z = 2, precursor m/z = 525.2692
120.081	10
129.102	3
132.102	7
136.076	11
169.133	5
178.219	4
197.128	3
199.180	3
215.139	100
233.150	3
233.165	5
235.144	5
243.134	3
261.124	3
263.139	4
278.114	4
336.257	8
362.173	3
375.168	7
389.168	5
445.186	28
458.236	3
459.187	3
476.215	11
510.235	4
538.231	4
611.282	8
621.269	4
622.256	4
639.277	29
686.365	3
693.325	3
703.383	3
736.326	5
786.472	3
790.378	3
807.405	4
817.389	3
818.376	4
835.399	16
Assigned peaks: {"215.139": "y2 +PV", "362.173": "b3 +TPY", "476.215": "b4 +N", "639.277": "b5 +Y", "736.326": "b6 +P", "835.399": "b7 +V", "197.128": "y2-H2O", "459.187": "b4-NH3", "621.269": "b5-H2O", "622.256": "b5-NH3", "817.389": "b7-H2O", "818.376": "b7-NH3", "611.282": "a5", "807.405": "a7", "261.124": "int. PY", "278.114": "int. YN", "375.168": "int. PYN", "538.231": "int. PYNY", "136.076": "immonium Y"}
Best match: TPYNYPVPV
ID confidence: 99%
Formula: C51H72N10O14; Calculated monoisotopic mass: 1048.5229 Da; Precursor mass error: +0.9 ppm; Cleavages seen: 5 of 8; Species: Homo sapiens; Order taken from the database: T1-Y3, P8-V9

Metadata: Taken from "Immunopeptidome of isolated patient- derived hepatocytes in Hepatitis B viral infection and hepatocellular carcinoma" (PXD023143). Organism of origin: Homo sapiens. Recorded for this sample: extract: HLA-I bound peptides (immunoprecipitation). Keep in mind that nobody digested this sample with a protease before measuring it. Instrument: Orbitrap Fusion Lumos (fragmentation by HCD).